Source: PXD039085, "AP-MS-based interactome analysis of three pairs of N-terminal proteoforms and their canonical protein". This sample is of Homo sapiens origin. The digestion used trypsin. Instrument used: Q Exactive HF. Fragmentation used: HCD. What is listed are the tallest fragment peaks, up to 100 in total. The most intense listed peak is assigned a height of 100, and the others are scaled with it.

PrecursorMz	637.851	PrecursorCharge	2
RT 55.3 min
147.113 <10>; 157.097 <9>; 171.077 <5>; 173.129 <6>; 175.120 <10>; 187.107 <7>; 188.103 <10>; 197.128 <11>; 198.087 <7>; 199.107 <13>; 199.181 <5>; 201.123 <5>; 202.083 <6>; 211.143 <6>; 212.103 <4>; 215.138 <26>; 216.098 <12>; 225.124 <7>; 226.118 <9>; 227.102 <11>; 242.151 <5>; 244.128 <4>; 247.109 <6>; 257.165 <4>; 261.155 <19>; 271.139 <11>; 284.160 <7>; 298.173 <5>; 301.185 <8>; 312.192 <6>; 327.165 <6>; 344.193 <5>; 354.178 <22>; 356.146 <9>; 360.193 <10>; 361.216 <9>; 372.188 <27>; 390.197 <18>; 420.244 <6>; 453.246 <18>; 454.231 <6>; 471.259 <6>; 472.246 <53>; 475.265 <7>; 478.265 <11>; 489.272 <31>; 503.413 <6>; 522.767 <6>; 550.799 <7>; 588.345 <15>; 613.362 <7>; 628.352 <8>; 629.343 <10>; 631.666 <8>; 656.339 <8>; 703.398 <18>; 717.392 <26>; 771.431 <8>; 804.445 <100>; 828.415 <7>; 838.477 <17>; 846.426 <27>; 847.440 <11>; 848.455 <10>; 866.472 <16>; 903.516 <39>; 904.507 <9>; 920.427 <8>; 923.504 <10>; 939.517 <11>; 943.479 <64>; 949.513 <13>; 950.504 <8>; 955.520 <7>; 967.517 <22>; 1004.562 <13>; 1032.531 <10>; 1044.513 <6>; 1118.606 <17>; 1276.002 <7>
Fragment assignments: y1 at 147.113, b2 at 157.097, internal TV-CO at 173.129, internal NT-CO at 188.103, internal TL-H2O at 197.128, internal NT-H2O at 198.087, internal TV at 201.123, internal TL at 215.138, internal NT at 216.098, y2-NH3 at 244.128, y2 at 261.155, b3 at 271.139, a4 at 344.193, b4-H2O at 354.178, b4 at 372.188, y3 at 390.197, b5-H2O at 453.246, b5-NH3 at 454.231, b5 at 471.259, y10-H2O++ at 550.799, p-NH3++ at 629.343, y6 at 703.398, y7 at 804.445, y8 at 903.516, y9 at 1004.562, y10 at 1118.606
Rank 1: GVNTVTTLVENK (near certain, 99%)
Chemical formula: C54H95N15O20 | Explained intensity: 41% | Source protein: Large ribosomal subunit protein eL8 (RPL7A, P62424) | Position in protein: 139-150 | Residues the ladder does not order: G1-V2, T7-V9